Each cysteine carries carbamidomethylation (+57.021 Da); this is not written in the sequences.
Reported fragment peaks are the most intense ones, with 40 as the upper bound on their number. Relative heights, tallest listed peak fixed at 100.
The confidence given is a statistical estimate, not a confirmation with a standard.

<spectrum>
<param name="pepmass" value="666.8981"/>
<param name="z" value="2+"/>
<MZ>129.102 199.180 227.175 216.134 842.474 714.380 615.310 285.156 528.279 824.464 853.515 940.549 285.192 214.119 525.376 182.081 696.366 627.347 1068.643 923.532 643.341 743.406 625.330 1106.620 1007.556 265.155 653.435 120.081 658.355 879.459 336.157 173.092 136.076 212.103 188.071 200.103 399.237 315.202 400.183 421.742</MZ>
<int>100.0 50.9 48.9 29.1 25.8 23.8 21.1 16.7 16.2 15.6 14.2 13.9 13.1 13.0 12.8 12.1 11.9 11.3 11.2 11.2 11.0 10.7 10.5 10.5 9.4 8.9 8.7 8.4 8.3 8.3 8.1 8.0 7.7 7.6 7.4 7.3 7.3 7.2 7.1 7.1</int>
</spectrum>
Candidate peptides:
1. LIVKAGAAESKVF (99%)
Modified residues: none | Elemental formula: C62H105N15O17 | Error: +0.3 ppm | Intensity explained: 34% | Bond coverage: 8 of 12 | Source protein: 14-3-3-like protein 1 (par-5, P41932) | Residues: 107-119 | Taxon: Caenorhabditis elegans | Measured neutral mass: 1331.782 Da | Order not fixed by the main ion series: G6-A7, A8-E9, V12-F13
Assigned peaks:
120.08	imm. F
199.18	a2+
200.10	int AGA
227.18	b2+
265.16	y2+
315.20	int SKV
525.38	b5+
653.44	b7+
853.52	b9+
879.46	y9+
940.55	b10+
1007.56	y10+
1068.64	b11+
1106.62	y11+

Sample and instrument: This one is from Caenorhabditis elegans. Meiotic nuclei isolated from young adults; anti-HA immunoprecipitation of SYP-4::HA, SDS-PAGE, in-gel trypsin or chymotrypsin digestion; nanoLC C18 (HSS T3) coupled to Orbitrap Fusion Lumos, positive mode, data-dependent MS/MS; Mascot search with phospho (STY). The sample: strain: syp-4::ha(ie29); gfp::cosa-1(meIs8); genotype: HA-tagged SYP-4, GFP-tagged COSA-1; material: meiotic nuclei from germline; time: young adult (48 hours after L1); medium: peptone-enriched nematode growth medium with E. coli OP50; treatment: bait: anti-HA antibody (SYP-4::HA); extract: anti-HA immunoprecipitation, in-gel digestion. Proteins were subjected to digestion with chymotrypsin.